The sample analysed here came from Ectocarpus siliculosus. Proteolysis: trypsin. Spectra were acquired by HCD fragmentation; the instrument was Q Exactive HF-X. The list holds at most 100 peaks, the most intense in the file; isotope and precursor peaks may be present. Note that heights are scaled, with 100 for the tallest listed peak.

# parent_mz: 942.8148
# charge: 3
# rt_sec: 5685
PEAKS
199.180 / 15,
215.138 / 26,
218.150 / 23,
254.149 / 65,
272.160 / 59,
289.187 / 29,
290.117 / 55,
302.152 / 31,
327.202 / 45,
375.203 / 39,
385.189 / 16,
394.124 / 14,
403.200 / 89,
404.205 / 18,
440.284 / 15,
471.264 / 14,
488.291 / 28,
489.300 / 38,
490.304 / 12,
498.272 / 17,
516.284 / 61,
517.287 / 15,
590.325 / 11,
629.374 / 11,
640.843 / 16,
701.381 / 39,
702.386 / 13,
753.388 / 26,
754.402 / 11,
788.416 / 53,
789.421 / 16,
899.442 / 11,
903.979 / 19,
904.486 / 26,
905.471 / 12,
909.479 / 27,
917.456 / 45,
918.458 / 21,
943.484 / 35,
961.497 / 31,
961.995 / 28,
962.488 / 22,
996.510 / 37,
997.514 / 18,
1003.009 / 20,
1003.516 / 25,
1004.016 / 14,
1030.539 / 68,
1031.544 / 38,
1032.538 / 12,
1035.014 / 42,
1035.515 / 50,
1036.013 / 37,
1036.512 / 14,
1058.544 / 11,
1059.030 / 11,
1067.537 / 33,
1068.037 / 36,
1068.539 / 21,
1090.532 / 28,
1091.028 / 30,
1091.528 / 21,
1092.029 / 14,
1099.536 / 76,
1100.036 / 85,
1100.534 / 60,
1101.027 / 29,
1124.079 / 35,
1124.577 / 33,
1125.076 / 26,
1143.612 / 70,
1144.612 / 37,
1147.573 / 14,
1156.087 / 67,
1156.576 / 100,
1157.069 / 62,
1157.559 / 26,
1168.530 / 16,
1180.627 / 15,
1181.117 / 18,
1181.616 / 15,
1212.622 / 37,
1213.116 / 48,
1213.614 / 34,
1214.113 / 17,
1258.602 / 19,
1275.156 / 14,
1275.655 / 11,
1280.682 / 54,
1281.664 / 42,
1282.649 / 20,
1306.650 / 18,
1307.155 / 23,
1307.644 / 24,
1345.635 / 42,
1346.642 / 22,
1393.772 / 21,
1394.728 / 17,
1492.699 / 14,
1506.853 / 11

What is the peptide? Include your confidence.
ITGMLLEM[Oxidation]DNGELLHLLESPDSLAAK
Assignment confidence: 99%

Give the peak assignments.
| m/z | ion |
|---|---|
| 215.138 | b2 |
| 218.150 | y2 |
| 254.149 | b3-H2O |
| 272.160 | b3 |
| 289.187 | y3 |
| 290.117 | int TGM |
| 302.152 | int GML |
| 375.203 | a4 |
| 385.189 | b4-H2O |
| 403.200 | b4 |
| 404.205 | b4 M+1 |
| 488.291 | a5 |
| 489.300 | y5 |
| 490.304 | y5 M+1 |
| 498.272 | b5-H2O |
| 516.284 | b5 |
| 517.287 | b5 M+1 |
| 629.374 | b6 |
| 640.843 | y12++ |
| 701.381 | y7 |
| 702.386 | y7 M+1 |
| 788.416 | y8 |
| 789.421 | y8 M+1 |
| 899.442 | y9-H2O |
| 903.979 | y17++ |
| 904.486 | y17++ M+1 |
| 917.456 | y9 |
| 918.458 | y9 M+1 |
| 961.497 | y18++ |
| 961.995 | y18++ M+1 |
| 1003.009 | y19-CH4SO++ |
| 1003.516 | y19-CH4SO++ M+1 |
| 1004.016 | y19-CH4SO++ M+2 |
| 1030.539 | y10 |
| 1031.544 | y10 M+1 |
| 1035.014 | y19++ |
| 1035.515 | y19++ M+1 |
| 1036.013 | y19++ M+2 |
| 1036.512 | y19++ M+3 |
| 1067.537 | y20-CH4SO++ |
| 1068.037 | y20-CH4SO++ M+1 |
| 1068.539 | y20-CH4SO++ M+2 |
| 1090.532 | y20-H2O++ |
| 1091.028 | y20-H2O++ M+1 |
| 1091.528 | y20-H2O++ M+2 |
| 1092.029 | y20-H2O++ M+3 |
| 1099.536 | y20++ |
| 1100.036 | y20++ M+1 |
| 1100.534 | y20++ M+2 |
| 1101.027 | y20++ M+3 |
| 1124.079 | y21-CH4SO++ |
| 1124.577 | y21-CH4SO++ M+1 |
| 1125.076 | y21-CH4SO++ M+2 |
| 1143.612 | y11 |
| 1144.612 | y11 M+1 |
| 1147.573 | y21-NH3++ |
| 1156.087 | y21++ |
| 1212.622 | y22++ |
| 1213.116 | y22++ M+1 |
| 1213.614 | y22++ M+2 |
| 1214.113 | y22++ M+3 |
| 1280.682 | y12 |
| 1306.650 | y24++ |
| 1307.155 | y24++ M+1 |
| 1393.772 | y13 |
| 1506.853 | y14 |